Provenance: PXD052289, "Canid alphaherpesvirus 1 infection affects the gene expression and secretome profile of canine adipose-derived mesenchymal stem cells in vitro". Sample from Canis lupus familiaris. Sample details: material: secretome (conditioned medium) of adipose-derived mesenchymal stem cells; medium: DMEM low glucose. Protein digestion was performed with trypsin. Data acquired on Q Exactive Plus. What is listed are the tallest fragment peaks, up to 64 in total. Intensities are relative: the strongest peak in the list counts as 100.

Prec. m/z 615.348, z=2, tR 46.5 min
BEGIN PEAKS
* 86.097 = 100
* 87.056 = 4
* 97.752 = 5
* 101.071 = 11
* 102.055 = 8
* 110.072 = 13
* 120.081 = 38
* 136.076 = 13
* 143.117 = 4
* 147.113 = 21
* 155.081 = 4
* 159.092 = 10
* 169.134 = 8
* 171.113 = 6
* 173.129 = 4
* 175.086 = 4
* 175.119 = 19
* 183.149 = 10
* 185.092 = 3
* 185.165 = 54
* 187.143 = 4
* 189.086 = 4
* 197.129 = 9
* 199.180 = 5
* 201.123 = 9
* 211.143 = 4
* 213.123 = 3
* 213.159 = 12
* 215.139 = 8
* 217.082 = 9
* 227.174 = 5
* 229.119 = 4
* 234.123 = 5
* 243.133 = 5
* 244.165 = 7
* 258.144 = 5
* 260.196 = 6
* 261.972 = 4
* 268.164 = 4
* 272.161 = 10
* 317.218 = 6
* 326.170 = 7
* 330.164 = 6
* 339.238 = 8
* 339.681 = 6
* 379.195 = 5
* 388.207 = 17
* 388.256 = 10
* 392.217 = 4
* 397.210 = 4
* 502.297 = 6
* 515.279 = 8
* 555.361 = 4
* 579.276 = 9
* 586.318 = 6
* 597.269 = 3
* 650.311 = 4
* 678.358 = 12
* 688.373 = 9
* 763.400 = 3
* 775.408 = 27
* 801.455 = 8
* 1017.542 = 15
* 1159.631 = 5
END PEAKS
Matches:
1. LVSELWNAGIK | very high
Bonds covered: 8 of 10 | Neutral mass: 1228.681 Da
Annotated peaks:
- L/I immonium, 86.10
- N immonium, 87.06
- E immonium, 102.06
- y1, 147.11
- W immonium, 159.09
- a2, 185.17
- b2, 213.16
- y2, 260.20
- y3, 317.22
- int. SEL, 330.16
- y4, 388.26
- y5, 502.30
- y6, 688.37
- y7, 801.46
- y9, 1017.54